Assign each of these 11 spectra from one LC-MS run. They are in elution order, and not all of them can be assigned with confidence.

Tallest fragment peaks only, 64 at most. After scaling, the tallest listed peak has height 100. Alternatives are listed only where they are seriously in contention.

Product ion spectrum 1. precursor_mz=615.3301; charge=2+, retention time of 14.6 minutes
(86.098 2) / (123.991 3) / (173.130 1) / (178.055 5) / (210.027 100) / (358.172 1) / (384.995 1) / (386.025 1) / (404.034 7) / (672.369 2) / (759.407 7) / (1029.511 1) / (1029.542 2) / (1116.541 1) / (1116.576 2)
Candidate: ISGGGVSGQAGALR [90%]
Matched intensity: 12% | Cleavages seen: 4 of 13 | Protein match: Small ribosomal subunit protein uS9 (rpsI, A0A927GNM4) | Precursor neutral mass: 1228.646 Da
What each peak is: L/I immonium 86.10, a2 173.13, y7 672.37, y8 759.41, y12 1029.54, y13 1116.58

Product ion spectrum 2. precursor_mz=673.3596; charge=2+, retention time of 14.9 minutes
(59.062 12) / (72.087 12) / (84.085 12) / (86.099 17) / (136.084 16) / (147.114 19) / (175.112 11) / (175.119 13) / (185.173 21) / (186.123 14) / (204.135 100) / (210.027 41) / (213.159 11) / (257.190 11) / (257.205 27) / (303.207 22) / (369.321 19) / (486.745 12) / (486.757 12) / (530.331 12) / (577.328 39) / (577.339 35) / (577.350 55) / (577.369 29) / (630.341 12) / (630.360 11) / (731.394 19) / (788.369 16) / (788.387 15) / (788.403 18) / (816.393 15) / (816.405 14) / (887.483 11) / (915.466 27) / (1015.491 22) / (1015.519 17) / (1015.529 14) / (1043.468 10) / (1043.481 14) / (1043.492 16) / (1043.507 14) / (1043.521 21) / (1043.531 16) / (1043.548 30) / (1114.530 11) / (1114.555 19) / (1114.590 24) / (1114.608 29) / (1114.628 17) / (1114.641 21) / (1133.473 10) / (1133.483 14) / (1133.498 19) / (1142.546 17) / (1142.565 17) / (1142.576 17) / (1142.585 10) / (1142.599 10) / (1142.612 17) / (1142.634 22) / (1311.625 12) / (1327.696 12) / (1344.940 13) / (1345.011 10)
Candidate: YQDRPGVVGAVGK [99%]
Matched intensity: 25% | Cleavages seen: 6 of 12 | Protein match: D-3-phosphoglycerate dehydrogenase (SGL43_00231, A0ABM9GPF3) | Precursor neutral mass: 1344.705 Da
What each peak is: y1 147.11, y2-18 186.12, y2 204.14, y3 303.21, b9^2 486.75, y6 530.33, a7 788.40, b7 816.41, b8 915.47, a10 1015.53, b10 1043.53, a11 1114.61, b11 1142.60

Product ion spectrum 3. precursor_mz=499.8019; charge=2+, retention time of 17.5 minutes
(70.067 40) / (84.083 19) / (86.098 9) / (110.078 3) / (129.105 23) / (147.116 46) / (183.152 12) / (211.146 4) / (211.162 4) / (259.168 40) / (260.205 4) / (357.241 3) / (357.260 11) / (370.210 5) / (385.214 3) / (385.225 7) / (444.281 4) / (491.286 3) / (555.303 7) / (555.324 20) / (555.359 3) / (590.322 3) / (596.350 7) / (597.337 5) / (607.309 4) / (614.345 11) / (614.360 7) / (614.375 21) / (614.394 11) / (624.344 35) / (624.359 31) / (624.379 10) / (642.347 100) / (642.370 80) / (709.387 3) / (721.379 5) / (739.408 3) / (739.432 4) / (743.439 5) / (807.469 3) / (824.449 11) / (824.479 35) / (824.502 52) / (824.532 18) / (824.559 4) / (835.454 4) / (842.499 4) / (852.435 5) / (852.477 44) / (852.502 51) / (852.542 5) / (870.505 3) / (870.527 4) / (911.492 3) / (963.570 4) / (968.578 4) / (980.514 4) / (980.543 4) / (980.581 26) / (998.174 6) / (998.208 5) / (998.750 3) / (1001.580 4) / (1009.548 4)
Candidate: RVELGSPIK [99%]
Matched intensity: 42% | Cleavages seen: 7 of 8 | Protein match: Large ribosomal subunit protein bL9 (rplI, A0A423V683) | Precursor neutral mass: 997.589 Da
What each peak is: P immonium 70.07, L/I immonium 86.10, b7^2 370.21, b3 385.21, y4 444.28, prec-17^2 491.29, b5 555.32, a6 614.36, y6 614.39, b6-18 624.34, b6 642.35, b7 739.41, y7 743.44, y8-18 824.48, a8 824.50, b8-17 835.45, y8 842.50, b8 852.50

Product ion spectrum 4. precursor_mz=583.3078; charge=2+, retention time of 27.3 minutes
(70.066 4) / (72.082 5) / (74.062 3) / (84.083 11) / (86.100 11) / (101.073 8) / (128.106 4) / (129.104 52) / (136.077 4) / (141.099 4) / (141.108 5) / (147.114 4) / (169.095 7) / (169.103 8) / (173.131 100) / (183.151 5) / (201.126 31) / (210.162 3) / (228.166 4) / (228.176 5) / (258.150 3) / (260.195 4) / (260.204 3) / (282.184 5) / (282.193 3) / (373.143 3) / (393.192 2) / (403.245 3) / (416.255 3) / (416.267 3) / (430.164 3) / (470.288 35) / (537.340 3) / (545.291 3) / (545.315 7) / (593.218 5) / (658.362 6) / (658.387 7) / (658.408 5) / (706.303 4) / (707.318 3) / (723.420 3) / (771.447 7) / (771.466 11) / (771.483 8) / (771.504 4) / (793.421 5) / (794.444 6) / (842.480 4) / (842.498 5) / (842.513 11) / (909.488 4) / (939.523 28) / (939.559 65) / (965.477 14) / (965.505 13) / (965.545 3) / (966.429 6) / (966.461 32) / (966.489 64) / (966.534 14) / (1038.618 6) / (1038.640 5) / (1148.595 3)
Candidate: TVGDAADYILK [90%]
Matched intensity: 34% | Cleavages seen: 4 of 10 | Protein match: Acyl carrier protein (acpP, A0A2U8NSV4) | Precursor neutral mass: 1164.601 Da
What each peak is: V immonium 72.08, a1 74.06, K-17 immonium 84.08, L/I immonium 86.10, y1-18 129.10, Y immonium 136.08, y1 147.11, a2 173.13, b2 201.13, b3 258.15, y2 260.20, y9 965.51

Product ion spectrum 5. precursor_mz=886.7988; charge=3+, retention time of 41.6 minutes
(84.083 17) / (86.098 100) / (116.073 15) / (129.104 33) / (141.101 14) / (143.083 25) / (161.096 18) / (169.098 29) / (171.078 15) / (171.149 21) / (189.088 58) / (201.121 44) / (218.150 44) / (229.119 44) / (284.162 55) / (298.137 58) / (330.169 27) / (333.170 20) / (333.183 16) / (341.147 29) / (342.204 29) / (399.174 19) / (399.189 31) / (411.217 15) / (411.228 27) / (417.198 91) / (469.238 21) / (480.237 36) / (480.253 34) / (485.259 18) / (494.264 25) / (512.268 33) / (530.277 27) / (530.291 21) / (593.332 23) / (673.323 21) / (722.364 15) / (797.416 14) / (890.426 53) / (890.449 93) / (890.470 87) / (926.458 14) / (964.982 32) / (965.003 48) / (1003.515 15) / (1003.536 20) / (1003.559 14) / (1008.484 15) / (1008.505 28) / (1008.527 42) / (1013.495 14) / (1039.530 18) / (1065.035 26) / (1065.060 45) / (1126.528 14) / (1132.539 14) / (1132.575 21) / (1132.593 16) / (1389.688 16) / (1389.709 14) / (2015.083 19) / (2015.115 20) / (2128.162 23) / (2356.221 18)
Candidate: STIDILSPAGDKAGTVELPAEIFDAK [99%]
Matched intensity: 57% | Cleavages seen: 14 of 25 | Protein match: Large ribosomal subunit protein uL4 (rplD, A0ABM9GSW8) | Precursor neutral mass: 2657.375 Da
What each peak is: L/I immonium 86.10, y1-18 129.10, int. PA-28 141.10, int. PA 169.10, b2-18 171.08, b2 189.09, y2-17 201.12, y2 218.15, int. ID 229.12, b3-18 284.16, int. TID 330.17, y3 333.18, int. PAGD 341.15, int. IDI 342.20, b4-18 399.19, b4 417.20, int. PAGDK 469.24, y4 480.25, b5-18 512.27, b5 530.28, y5 593.33, int. PAEIFD 673.32, y6 722.36, y8 890.47, y19^2 965.00, y9 1003.54, y20^2 1008.53, y21^2 1065.06, y10 1132.59, y13 1389.71

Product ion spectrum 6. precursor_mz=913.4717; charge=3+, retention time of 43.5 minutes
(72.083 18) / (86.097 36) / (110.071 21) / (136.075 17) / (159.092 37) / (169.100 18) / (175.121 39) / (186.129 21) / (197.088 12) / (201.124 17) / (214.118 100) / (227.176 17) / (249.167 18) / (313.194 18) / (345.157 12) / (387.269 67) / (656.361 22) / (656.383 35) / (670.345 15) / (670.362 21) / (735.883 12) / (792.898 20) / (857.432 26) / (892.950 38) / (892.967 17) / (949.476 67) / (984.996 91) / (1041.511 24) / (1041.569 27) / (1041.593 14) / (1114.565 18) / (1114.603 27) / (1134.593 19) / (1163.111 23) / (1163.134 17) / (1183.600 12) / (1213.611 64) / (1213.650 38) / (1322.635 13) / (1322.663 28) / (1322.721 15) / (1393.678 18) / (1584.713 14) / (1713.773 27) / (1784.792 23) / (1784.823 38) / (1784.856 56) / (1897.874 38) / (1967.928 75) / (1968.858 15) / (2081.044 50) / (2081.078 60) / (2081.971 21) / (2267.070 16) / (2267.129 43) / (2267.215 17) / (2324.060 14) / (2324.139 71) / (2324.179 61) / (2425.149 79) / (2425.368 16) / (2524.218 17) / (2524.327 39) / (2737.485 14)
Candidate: VNVTGWLALAENMPSGNATRPGDVLR [99%]
Matched intensity: 43% | Cleavages seen: 15 of 25 | Protein match: Probable cytosol aminopeptidase (pepA, A0ABM9GS58) | Precursor neutral mass: 2737.393 Da
What each peak is: V immonium 72.08, L/I immonium 86.10, W immonium 159.09, y1 175.12, b2 214.12, b3 313.19, int. TGW 345.16, y3 387.27, y6 656.38, y13^2 670.36, y14^2 735.88, y15^2 792.90, y16^2 857.43, y17^2 892.95, y18^2 949.48, y19^2 985.00, y20^2 1041.57, y21^2 1134.59, y22^2 1163.11, y23^2 1213.61, y13-17 1322.66, y17 1784.86

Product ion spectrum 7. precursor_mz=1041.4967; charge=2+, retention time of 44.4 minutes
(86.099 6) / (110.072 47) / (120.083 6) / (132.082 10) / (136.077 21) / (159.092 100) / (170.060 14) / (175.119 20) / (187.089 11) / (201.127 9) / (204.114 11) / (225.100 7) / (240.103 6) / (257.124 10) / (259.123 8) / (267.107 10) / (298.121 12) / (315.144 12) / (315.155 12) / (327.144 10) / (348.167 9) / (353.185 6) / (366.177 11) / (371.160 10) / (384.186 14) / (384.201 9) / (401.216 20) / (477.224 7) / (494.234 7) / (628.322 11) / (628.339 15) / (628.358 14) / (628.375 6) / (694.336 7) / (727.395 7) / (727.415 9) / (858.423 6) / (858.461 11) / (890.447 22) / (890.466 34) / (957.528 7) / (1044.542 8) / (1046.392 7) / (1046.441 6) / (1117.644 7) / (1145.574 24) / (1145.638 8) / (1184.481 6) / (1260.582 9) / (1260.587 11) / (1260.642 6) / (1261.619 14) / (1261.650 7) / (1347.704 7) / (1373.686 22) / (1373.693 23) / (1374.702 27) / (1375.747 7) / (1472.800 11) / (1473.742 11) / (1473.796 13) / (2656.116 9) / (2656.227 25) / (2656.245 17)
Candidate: YADGESLDDLLPEAFATVR [60%]; or none of these [40%]
Precursor neutral mass: 2080.979 Da
What each peak is: L/I immonium 86.10, F immonium 120.08, Y immonium 136.08, y1 175.12, y16-17^2 858.42, y8 890.47

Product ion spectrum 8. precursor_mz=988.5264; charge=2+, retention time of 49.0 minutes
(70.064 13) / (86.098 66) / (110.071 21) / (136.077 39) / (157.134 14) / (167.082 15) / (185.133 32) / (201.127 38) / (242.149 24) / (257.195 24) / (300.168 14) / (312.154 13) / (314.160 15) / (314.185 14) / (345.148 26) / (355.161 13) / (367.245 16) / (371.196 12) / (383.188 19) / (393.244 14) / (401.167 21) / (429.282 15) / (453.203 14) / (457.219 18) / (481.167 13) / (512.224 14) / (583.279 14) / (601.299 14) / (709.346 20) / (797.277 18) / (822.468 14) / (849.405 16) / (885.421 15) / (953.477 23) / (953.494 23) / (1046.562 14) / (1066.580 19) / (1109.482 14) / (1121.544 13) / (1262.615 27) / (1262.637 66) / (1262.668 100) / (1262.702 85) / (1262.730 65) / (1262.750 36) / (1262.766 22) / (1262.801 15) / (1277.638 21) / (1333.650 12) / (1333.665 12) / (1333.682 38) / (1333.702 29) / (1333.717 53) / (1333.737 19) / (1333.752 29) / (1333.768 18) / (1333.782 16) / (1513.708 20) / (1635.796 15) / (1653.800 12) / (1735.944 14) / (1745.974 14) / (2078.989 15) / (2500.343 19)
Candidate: IAEESIAPVLMLTAFSQR [60%]; or none of these [40%]
Precursor neutral mass: 1975.038 Da
What each peak is: P immonium 70.06, L/I immonium 86.10, a2 157.13, y8 953.49, y9 1066.58, y11 1262.70, y12 1333.74

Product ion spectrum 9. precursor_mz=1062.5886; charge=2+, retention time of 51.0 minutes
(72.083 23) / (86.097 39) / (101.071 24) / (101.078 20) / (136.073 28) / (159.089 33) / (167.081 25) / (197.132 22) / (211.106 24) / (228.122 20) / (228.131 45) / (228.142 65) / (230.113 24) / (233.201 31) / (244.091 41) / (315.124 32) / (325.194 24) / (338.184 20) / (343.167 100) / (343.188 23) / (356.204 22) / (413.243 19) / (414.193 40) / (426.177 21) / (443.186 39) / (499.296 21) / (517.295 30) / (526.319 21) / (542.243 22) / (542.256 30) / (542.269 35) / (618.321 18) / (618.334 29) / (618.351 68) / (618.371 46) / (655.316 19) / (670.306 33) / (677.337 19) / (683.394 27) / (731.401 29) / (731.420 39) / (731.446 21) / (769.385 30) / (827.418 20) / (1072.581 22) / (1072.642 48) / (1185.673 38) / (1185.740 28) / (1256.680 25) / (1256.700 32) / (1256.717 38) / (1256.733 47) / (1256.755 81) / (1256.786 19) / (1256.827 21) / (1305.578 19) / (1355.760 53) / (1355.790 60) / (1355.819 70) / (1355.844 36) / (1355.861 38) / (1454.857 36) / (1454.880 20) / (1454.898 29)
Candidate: VQDAQQVVALDLLLTQIEK [99%]
Matched intensity: 38% | Cleavages seen: 11 of 18 | Precursor neutral mass: 2123.163 Da
What each peak is: V immonium 72.08, L/I immonium 86.10, Q immonium 101.07, b2-17 211.11, b2 228.13, b3 343.17, b4 414.19, int. QDAQ 443.19, y4-18 499.30, y4 517.30, b5 542.26, y5 618.35, b6 670.31, y6 731.42, b7 769.39, y9 1072.64, y11 1256.76, y12 1355.82, y13 1454.88

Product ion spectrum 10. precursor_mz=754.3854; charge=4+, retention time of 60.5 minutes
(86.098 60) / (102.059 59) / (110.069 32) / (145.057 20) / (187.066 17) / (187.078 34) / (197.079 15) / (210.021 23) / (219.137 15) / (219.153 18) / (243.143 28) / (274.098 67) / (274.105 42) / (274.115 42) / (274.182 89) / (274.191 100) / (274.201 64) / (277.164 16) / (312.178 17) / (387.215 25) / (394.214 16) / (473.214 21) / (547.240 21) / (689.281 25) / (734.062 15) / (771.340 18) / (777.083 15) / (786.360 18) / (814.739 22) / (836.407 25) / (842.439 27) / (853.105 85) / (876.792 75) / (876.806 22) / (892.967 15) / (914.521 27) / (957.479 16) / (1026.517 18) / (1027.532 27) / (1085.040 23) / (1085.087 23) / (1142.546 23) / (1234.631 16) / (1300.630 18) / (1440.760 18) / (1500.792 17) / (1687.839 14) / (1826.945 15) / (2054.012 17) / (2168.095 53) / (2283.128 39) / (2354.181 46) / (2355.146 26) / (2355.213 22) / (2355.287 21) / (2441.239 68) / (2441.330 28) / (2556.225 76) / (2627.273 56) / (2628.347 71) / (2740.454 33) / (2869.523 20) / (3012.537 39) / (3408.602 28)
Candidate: SGELADLELEIRDSLSELAAEIRDDVR [90%]
Matched intensity: 29% | Cleavages seen: 9 of 26 | Precursor neutral mass: 3013.512 Da
What each peak is: L/I immonium 86.10, b3 274.11, y2 274.19, y6^2 387.22, y19^3 734.06, y20^3 777.08, y15-17^2 836.41, y22^3 853.11, y23^3 876.79, y25^3 957.48, y9-18 1026.52, y9-17 1027.53, y16-18 1826.95, b22 2355.21, y23 2628.35

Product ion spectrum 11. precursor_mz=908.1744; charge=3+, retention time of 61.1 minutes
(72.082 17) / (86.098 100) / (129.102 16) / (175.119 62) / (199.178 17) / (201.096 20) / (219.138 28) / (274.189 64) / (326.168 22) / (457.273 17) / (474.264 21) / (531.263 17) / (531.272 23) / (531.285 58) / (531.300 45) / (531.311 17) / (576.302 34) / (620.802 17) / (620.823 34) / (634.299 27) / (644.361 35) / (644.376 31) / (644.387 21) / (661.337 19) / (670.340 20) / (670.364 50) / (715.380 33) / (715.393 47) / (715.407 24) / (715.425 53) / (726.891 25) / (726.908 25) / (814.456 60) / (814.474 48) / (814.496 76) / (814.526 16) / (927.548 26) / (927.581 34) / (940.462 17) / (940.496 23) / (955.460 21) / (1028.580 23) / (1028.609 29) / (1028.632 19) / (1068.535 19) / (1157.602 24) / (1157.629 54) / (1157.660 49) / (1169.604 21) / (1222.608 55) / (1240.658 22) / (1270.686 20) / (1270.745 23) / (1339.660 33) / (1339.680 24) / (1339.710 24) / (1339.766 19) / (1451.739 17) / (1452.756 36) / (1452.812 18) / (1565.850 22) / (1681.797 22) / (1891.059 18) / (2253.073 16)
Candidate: ITGSLHMTVQTAVLIETLVALGAEVR [99%]
Matched intensity: 47% | Cleavages seen: 16 of 25 | Protein match: Adenosylhomocysteinase (ahcY, A0ABM9H7V4) | Precursor neutral mass: 2721.501 Da
What each peak is: V immonium 72.08, L/I immonium 86.10, y1 175.12, y2 274.19, y4 474.26, y5 531.29, b11-18^2 576.30, b12^2 620.82, y6 644.38, b13^2 670.36, y7 715.41, b14^2 726.89, y8 814.47, y9 927.55, b9 940.50, y10 1028.61, b10 1068.54, y11 1157.66, b11 1169.60, b12-18 1222.61, b12 1240.66, y12 1270.75, b13 1339.71, b14 1452.81, b15 1565.85, b18-18 1891.06

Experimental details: organism=Streptomyces globisporus. Conditions of this sample: material: mycelium; setting: rhizosphere isolate of wild medicinal plants; medium: ISP-4 broth; time: 3 days growth; extract: intracellular proteins, tryptic digest. Digestion protease: trypsin. Spectra were acquired on TripleTOF 5600.